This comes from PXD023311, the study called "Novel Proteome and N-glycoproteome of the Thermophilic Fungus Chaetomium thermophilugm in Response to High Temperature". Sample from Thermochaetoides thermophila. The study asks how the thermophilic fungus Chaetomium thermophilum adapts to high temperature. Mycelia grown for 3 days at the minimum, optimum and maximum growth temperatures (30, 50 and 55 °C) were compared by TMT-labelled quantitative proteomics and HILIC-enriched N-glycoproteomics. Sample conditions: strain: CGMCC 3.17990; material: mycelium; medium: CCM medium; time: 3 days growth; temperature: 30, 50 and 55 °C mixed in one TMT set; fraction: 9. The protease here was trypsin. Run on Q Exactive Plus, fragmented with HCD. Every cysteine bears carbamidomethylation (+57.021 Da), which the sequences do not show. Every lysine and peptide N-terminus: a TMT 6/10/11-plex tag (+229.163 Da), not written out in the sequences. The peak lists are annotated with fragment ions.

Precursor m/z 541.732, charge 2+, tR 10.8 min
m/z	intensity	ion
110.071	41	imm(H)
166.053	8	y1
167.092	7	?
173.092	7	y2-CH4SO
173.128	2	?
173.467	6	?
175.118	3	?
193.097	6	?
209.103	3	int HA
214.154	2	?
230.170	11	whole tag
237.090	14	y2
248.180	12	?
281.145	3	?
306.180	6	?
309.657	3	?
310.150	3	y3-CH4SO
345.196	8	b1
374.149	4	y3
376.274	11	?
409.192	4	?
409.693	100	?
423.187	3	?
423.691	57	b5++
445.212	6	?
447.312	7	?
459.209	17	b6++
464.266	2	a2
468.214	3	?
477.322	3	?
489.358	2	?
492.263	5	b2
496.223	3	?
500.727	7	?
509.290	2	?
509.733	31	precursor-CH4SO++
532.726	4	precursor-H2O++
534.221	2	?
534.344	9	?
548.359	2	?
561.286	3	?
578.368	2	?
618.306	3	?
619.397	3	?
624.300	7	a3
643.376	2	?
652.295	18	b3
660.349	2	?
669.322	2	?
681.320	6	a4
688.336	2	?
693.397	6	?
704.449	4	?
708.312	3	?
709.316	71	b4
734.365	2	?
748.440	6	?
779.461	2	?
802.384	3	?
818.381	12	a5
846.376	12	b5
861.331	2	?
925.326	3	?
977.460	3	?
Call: DFCGHAM(ox) - secure
PTMs: oxidation on M7
Theoretical neutral mass: 1081.4524 Da
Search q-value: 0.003
Taxon: Chaetomium thermophilum
Neutral mass: 1081.449 Da
Cleavage: one end was not made by the enzyme